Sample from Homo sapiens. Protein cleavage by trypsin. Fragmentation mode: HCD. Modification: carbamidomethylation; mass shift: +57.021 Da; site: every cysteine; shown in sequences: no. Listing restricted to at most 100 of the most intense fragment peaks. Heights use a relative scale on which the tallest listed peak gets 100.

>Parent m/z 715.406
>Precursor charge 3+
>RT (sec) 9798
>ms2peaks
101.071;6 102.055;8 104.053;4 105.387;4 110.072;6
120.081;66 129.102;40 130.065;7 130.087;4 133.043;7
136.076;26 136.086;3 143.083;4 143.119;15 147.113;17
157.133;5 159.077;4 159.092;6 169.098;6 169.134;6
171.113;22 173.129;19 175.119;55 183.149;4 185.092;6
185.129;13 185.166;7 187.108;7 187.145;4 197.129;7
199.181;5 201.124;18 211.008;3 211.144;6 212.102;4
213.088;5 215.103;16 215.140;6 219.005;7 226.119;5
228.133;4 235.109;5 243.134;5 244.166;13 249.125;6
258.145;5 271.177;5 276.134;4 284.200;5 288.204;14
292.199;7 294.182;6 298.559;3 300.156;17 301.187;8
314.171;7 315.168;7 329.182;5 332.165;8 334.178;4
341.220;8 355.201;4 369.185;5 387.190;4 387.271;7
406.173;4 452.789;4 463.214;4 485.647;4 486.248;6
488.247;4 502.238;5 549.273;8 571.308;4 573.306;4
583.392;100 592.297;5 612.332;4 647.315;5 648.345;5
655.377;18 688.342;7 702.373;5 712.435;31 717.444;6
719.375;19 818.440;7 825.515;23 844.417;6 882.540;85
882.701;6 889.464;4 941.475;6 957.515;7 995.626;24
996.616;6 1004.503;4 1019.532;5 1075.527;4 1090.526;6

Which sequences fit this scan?
VDVTFGSLTSAALGLEPVVLR
Conf.: 0.99

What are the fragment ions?
immonium E = 102.055, immonium F = 120.081, internal AA = 143.083, internal LG-CO = 143.119, internal AL-CO = 157.133, internal SA = 159.077, internal PV-CO = 169.134, internal LG = 171.113, internal VT-CO = 173.129, y1 = 175.119, internal AL = 185.129, a2 = 187.108, internal LT-CO = 187.145, internal PV = 197.129, internal VT = 201.124, b2 = 215.103, internal LT = 215.140, internal LE = 243.134, internal TF = 249.125, internal GSL = 258.145, y2-NH3 = 271.177, y2 = 288.204, y5(2+) = 292.199, internal GLE = 300.156, b3 = 314.171, y3 = 387.271, y5 = 583.392, y6 = 712.435, y7 = 825.515, y8 = 882.540, y9 = 995.626

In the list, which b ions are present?
b2 and b3.

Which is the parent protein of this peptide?
HAUS augmin-like complex subunit 5 (HAUS5, O94927), residues 166 to 186.

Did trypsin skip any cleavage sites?
Zero missed sites.